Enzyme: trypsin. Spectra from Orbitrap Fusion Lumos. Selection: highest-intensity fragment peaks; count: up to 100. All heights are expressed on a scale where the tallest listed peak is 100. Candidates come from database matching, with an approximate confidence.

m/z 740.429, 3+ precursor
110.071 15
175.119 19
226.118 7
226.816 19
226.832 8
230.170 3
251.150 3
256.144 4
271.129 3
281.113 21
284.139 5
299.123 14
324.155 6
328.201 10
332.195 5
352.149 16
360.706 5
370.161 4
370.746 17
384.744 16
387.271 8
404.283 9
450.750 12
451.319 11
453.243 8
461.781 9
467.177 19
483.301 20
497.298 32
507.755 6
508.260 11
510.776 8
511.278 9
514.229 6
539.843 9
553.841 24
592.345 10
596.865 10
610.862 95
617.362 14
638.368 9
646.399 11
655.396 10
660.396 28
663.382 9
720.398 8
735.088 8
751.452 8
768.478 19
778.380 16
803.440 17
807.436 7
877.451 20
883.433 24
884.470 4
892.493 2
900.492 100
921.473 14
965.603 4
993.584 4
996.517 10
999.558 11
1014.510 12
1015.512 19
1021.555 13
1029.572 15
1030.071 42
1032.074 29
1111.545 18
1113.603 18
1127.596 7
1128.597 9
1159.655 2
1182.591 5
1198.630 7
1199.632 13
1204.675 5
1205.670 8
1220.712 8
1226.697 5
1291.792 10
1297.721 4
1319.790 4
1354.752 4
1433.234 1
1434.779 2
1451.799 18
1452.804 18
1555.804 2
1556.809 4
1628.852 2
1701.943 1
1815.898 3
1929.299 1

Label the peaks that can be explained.
175.119 is y1, 387.271 is y3, 617.362 is y5, 803.440 is y6, 900.492 is y7, 450.750 is y7++, 999.558 is y8, 1113.603 is y9, 1226.697 is y10, 1297.721 is y11, 1354.752 is y12, 1451.799 is y13, 1701.943 is y15, 655.396 is b3, 328.201 is b3++, 768.478 is b4, 384.744 is b4++, 461.781 is b6++, 993.584 is b7, 497.298 is b7++, 553.841 is b8++, 1220.712 is b9, 610.862 is b9++, 1319.790 is b10, 660.396 is b10++, 1434.779 is y13-NH3, 638.368 is b3-NH3, 751.452 is b4-NH3, 1291.792 is a10, 226.118 is PGA internal, 251.150 is HI internal, 256.144 is PW-CO internal, 284.139 is PW internal, 453.243 is PGALN internal, 514.229 is PWTE internal, 110.071 is H immonium, 1452.804 is y13 isotope

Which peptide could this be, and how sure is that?
[TMTpro]-RGHIPGALNVPWTELVR, 99%
Likely interfering peptide: [TMTpro]-VGMAGSNVALHVNNLFDR/3 at m/z 740.06, with 592.345 is b3, 663.382 is b4, 720.398 is b5, 778.380 is y6, 807.436 is b6, 877.451 is y7, 921.473 is b7, 1014.510 is y8, 1127.596 is y9, 1198.630 is y10, 1204.675 is b10, 1555.804 is y14